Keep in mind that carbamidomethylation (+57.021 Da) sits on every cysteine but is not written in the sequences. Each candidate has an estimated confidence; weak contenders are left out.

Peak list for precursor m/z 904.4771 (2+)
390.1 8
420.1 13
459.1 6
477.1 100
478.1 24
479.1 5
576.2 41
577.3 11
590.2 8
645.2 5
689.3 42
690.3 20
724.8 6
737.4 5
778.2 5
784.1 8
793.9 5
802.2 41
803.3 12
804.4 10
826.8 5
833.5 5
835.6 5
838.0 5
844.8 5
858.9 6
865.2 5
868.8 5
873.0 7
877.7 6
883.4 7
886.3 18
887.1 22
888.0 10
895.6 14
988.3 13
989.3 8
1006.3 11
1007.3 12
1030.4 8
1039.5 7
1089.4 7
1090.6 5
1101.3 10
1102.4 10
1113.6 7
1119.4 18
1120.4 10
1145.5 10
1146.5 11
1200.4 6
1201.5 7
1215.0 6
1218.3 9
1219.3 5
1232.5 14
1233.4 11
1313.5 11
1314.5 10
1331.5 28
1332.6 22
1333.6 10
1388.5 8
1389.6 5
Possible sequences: {"LSFSDLDEVILVGGSTR": "50%", "LSFSDIDEVILVGGSTR": "50%"}
Fragment assignments (first sequence):
m/z 420.1: y4
m/z 459.1: y5-H2O
m/z 477.1: y5
m/z 478.1: y5+i
m/z 576.2: y6
m/z 577.3: y6+i
m/z 645.2: b6-H2O
m/z 689.3: y7
m/z 690.3: y7+i
m/z 778.2: b7
m/z 802.2: y8
m/z 803.3: y8+i
m/z 883.4: y9-H2O
m/z 895.6: prec-H2O^2
m/z 988.3: b9-H2O
m/z 989.3: b9-H2O+i
m/z 1006.3: b9
m/z 1030.4: y10
m/z 1101.3: b10-H2O
m/z 1119.4: b10
m/z 1120.4: b10+i
m/z 1145.5: y11
m/z 1232.5: b11
m/z 1233.4: b11+i
m/z 1313.5: b12-H2O
m/z 1314.5: b12-H2O+i
m/z 1331.5: b12
m/z 1332.6: b12+i
m/z 1388.5: b13
m/z 1389.6: b13+i

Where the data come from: Digestion was done with trypsin. Precursors were fragmented using CID. Fragment masses are of low resolution, good to about 0.5 m/z.